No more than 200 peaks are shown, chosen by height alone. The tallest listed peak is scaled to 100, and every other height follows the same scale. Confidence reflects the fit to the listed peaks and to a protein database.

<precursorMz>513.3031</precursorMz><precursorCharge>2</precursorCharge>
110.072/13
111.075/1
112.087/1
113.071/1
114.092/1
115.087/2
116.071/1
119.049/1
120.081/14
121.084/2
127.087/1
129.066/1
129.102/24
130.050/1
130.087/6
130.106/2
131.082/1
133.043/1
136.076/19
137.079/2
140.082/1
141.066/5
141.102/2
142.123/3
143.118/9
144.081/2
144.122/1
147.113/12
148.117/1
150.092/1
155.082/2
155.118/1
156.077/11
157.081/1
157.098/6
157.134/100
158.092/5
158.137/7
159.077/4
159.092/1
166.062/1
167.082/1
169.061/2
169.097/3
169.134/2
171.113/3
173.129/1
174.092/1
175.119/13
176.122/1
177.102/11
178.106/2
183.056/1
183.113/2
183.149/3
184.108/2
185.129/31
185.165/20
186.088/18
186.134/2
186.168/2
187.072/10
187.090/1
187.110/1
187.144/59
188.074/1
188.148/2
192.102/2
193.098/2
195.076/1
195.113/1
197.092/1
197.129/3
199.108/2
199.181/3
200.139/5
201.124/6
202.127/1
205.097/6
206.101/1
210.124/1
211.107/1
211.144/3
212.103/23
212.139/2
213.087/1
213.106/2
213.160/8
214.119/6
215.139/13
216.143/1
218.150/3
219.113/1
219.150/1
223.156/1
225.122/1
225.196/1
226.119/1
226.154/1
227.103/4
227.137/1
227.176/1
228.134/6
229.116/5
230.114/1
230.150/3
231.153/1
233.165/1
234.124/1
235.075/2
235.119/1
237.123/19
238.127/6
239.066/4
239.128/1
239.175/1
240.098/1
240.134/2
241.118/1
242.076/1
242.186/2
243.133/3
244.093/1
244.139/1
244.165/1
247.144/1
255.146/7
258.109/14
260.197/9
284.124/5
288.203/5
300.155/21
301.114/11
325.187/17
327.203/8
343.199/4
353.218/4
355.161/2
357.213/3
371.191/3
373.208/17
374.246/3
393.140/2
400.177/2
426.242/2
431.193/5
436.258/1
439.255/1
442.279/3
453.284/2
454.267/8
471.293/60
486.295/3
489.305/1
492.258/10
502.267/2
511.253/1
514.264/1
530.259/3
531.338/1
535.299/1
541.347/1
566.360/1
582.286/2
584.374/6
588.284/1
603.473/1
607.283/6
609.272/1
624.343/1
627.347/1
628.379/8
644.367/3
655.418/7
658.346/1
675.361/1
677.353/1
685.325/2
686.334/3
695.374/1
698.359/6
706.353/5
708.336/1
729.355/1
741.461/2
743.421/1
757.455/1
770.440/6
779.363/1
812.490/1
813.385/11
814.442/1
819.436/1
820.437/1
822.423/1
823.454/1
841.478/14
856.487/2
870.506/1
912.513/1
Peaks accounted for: 147.11 [y1] | 260.20 [y2] | 471.29 [y4] | 584.37 [y5] | 655.42 [y6] | 770.44 [y7] | 841.48 [y8] | 185.13 [b2] | 371.19 [b4] | 129.10 [y1-H2O] | 130.09 [y1-NH3] | 242.19 [y2-H2O] | 357.21 [y3-NH3] | 453.28 [y4-H2O] | 454.27 [y4-NH3] | 157.13 [a2] | 343.20 [a4] | 258.11 [int ADA] | 300.16 [int IAD] | 325.19 [int LPN] | 130.11 [y1-H2O isotope] | 148.12 [y1 isotope] | 158.14 [a2 isotope] | 186.13 [b2 isotope]
Proposed peptides:
#1 AIADALPNLK | firm
Chemical formula: C46H80N12O14 | Precursor error: -0.0 ppm | Bonds covered: 7 of 9 | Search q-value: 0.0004

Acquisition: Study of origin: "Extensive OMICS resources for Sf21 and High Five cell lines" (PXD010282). Species listed for the study: Spodoptera frugiperda and Trichoplusia ni. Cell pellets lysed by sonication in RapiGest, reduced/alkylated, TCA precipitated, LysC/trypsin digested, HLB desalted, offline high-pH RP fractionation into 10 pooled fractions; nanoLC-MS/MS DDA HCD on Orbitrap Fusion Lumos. Sample details: strain: Sf21; material: cells; extract: tryptic peptides, high pH reversed-phase prefractionated; method: MaxQuant Andromeda peak list, HCD FTMS. Protein digestion was performed with trypsin. Processing: isotope clusters collapsed and converted to charge 1; other peaks left as measured.